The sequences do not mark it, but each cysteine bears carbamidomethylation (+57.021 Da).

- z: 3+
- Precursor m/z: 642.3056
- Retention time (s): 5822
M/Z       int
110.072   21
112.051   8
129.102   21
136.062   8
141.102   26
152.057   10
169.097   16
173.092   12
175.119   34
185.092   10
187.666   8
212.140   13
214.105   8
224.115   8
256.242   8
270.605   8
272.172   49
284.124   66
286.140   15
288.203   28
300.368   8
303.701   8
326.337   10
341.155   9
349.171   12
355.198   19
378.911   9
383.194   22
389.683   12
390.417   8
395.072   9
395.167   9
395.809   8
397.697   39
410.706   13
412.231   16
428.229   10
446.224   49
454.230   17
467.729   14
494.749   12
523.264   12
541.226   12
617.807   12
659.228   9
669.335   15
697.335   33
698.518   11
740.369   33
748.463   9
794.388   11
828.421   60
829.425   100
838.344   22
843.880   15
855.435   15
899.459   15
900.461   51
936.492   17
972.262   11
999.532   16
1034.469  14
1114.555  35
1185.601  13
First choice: LLDHM[Oxidation]APPPVAEQAS[Phospho]PR (prob. 0.99)
Mods: oxidation on M5 and phosphorylation on S15
Molecular formula: C80H130N23O28PS
Theoretical neutral mass: 1923.8914 Da
Error: +1.9 ppm
Bond coverage: 7 of 16
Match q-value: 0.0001
From protein: Protein sprouty homolog 4 (Spry4, Q9WTP2)
Location: 112-128
Taxon: Mus musculus
Fragment ions:
* 110.072 = immonium H
* 175.119 = y1+
* 272.172 = y2+
* 349.171 = b6++
* 397.697 = b7++
* 412.231 = y4-H3PO4+
* 446.224 = b8++
* 494.749 = b9++
* 669.335 = y6-H3PO4+
* 697.335 = b6+
* 740.369 = y7-H3PO4+
* 794.388 = b7+
* 838.344 = y7+
* 936.492 = y9-H3PO4+
* 1034.469 = y9+

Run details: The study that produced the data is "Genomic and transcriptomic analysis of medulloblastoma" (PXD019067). The analysed material came from Mus musculus. Conditions of this sample: material: cerebellar neural progenitor cells (primary culture); extract: phosphopeptides. The proteins had been digested by trypsin. Instrument | LTQ Orbitrap Elite.